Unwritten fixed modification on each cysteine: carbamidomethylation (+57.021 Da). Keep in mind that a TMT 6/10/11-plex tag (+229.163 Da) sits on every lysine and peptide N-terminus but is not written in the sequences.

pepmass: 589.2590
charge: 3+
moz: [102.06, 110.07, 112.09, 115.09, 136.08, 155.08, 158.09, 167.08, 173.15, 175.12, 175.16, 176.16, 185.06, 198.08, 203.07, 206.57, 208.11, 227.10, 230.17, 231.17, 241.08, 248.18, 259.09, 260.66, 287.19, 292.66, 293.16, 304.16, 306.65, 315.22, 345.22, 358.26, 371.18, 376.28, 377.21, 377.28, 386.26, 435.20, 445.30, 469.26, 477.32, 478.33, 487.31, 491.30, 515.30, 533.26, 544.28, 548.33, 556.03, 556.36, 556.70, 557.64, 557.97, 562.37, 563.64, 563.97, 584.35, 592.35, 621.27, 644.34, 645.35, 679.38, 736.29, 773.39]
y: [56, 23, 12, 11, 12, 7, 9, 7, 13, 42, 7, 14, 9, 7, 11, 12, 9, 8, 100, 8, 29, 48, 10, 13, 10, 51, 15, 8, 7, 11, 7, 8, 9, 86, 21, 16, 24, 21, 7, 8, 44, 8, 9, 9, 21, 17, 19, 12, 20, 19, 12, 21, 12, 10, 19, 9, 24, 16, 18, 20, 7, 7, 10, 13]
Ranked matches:
1. CMASSEPLSS(ph)MTR [low]
2. CMASSEPLS(ph)SMTR [very low]
3. CMASS(ph)EPLSSMTR [very low]
4. CMASSEPLSSMT(ph)R [very low]
Same sequence; the site is what is uncertain.
Neutral mass: 1764.755 Da
Fragment matches (first sequence): [(158.09, "y1-NH3"), (175.12, "y1"), (259.09, "y2-NH3"), (544.28, "y9^2 or b8-H2O^2"), (556.70, "parent-H3PO4^3"), (592.35, "b3"), (679.38, "b4"), (773.39, "y7-H3PO4")]

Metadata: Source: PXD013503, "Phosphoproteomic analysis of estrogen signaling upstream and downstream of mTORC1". The sample is from Homo sapiens. Instrument of acquisition: Q Exactive. Fragment tolerance: 0.5 m/z.